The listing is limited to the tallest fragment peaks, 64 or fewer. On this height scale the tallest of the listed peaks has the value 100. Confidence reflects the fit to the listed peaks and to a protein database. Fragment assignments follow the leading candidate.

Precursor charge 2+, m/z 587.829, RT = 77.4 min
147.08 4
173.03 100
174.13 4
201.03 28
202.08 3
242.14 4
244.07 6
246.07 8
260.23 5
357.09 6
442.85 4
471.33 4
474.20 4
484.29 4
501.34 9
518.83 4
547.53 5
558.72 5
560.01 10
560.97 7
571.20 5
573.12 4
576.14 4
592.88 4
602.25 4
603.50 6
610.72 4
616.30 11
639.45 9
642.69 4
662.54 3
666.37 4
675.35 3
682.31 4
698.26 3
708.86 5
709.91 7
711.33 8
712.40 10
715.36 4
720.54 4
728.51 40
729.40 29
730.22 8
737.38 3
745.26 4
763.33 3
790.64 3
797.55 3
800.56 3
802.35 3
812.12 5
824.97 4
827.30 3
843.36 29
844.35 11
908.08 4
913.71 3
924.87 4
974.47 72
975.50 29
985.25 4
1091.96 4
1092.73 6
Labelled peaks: 147.08 -> y1 +K, 260.23 -> y2 +L, 501.34 -> y4 +QI, 616.30 -> y5 +D, 729.40 -> y6 +L, 843.36 -> y7 +N, 974.47 -> y8 +M, 201.03 -> b2 +TV, 802.35 -> b7, 242.14 -> y2-18, 484.29 -> y4-17, 711.33 -> y6-18, 712.40 -> y6-17, 173.03 -> a2, 730.22 -> y6 M+1, 844.35 -> y7 M+1, 975.50 -> y8 M+1
Suggested sequence: TVMNLDQILK [0.99]
Elemental formula: C51H91N13O16S; Calculated mass: 1173.6427 Da; Cleavages seen: 8 of 9

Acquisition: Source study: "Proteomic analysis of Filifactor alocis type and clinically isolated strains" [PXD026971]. Species: Filifactor alocis. Sample conditions: material: cells; medium: fastidious anaerobe agar; time: 3 days; extract: tryptic digest (PreOmics iST). The peptides come from proteins digested with trypsin. Fragmentation was carried out by HCD, with Orbitrap Fusion as the instrument. Expect fragment mass errors of up to 0.5 m/z.